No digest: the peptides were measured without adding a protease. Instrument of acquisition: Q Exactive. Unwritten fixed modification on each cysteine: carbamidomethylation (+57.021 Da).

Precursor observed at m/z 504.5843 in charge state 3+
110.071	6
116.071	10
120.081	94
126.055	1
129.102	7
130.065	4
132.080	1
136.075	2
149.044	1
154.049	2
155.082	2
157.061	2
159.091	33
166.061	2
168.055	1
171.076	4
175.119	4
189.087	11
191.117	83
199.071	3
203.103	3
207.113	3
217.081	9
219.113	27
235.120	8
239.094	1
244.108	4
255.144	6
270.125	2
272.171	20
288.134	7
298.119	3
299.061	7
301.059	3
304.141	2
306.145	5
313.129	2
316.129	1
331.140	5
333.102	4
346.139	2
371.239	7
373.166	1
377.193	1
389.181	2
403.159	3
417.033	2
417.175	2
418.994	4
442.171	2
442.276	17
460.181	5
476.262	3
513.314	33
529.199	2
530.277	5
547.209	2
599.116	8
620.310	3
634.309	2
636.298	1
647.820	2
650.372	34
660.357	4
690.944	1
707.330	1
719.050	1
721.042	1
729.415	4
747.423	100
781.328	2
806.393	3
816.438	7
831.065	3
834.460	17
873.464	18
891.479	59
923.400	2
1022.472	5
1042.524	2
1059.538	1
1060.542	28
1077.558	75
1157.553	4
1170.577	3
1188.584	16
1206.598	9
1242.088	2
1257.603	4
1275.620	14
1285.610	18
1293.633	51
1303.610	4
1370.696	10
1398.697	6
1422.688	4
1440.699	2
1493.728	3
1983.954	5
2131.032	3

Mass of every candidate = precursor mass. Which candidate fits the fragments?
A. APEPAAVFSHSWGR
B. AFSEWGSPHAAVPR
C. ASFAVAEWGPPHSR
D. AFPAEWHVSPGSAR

B
The matched b and y ions number 2 for A, 15 for B, 4 for C and 4 for D.

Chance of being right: 99%
Fragment annotation:
747.423 → y7
120.081 → F immonium
191.117 → a2
1077.558 → y10
891.479 → y9
1293.633 → y12
650.372 → y6
513.314 → y5
159.091 → W immonium
219.113 → b2
272.171 → y2
873.464 → y9-H2O
442.276 → y4
834.460 → y8
1188.584 → y11-H2O
1275.620 → y12-H2O
189.087 → int. SE-CO
217.081 → int. SE
1206.598 → y11
235.120 → int. PH
288.134 → b3-H2O
371.239 → y3
110.071 → H immonium
255.144 → y2-NH3
331.140 → int. WGS
530.277 → y10-H2O(2+)
306.145 → b3
460.181 → int. SEWG
175.119 → y1
244.108 → int. WG
1422.688 → y13-H2O
199.071 → int. SE-H2O
298.119 → int. EW-H2O
403.159 → int. SEW
476.262 → int. PHAAV
417.175 → b4-H2O
313.129 → int. WGS-H2O
1440.699 → y13
377.193 → int. PHAA
1059.538 → y10-H2O
316.129 → int. EW